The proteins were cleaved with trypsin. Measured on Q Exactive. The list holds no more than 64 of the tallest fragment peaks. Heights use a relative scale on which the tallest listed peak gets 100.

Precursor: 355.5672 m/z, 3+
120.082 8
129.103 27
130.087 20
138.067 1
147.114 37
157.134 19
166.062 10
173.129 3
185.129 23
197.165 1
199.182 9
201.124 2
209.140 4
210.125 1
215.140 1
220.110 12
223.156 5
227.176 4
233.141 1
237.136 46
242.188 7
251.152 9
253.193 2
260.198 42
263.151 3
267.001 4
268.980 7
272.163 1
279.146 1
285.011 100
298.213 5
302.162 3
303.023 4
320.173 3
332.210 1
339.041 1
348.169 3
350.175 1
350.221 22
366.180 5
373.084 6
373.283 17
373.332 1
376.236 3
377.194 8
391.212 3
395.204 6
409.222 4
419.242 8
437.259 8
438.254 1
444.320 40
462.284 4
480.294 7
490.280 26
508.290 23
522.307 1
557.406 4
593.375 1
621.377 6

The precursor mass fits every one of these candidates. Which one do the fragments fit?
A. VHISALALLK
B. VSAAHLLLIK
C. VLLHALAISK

A; VHISALALLK. Matches among the b and y ions: 10 for A, 3 for B and 1 for C.

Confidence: very strong
Explained peaks: 129.103 y1-H2O; 130.087 y1-NH3; 147.114 y1; 157.134 int. AL-CO; 173.129 int. IS-CO; 185.129 int. AL; 199.182 int. LL-CO; 201.124 int. IS; 209.140 a2; 210.125 b4-H2O^2+; 223.156 int. HI-CO; 227.176 int. LL; 237.136 b2; 242.188 y2-H2O; 251.152 int. HI; 260.198 y2; 272.163 int. ISA; 298.213 int. LAL; 332.210 b3-H2O; 350.221 b3; 373.283 y3; 409.222 int. HISA; 419.242 b4-H2O; 437.259 b4; 444.320 y4; 480.294 a5; 490.280 b5-H2O; 508.290 b5; 557.406 y5; 621.377 b6